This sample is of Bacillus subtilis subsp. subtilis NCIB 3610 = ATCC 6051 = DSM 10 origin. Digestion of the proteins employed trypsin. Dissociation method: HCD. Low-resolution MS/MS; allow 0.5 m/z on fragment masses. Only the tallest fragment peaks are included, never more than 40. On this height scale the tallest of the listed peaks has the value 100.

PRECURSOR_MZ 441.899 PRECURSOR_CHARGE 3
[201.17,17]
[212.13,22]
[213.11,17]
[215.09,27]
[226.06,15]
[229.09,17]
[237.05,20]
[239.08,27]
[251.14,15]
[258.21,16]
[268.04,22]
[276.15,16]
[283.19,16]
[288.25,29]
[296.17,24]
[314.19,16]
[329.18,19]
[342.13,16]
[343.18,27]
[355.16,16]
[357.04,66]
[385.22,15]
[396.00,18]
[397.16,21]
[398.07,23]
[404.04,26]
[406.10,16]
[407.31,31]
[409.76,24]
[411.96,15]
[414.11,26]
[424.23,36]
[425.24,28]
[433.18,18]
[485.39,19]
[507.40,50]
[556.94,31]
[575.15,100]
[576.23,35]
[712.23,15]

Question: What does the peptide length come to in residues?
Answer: 13 residues long.

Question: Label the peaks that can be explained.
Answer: 212.13 -> b3; 258.21 -> y2-H2O; 276.15 -> y2; 357.04 -> y6++; 407.31 -> y3 or y7++; 424.23 -> b9++; 507.40 -> y9++; 556.94 -> y10++; 575.15 -> y5 or b12++; 712.23 -> y6

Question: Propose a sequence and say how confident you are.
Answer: GGPVTVTHPAMTR
P(correct): 0.99

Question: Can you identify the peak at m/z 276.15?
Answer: The annotation at m/z 276.15 is y2, which stands for the last 2 residues (TR), charge 1+.

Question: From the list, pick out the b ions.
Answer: b3 and b9.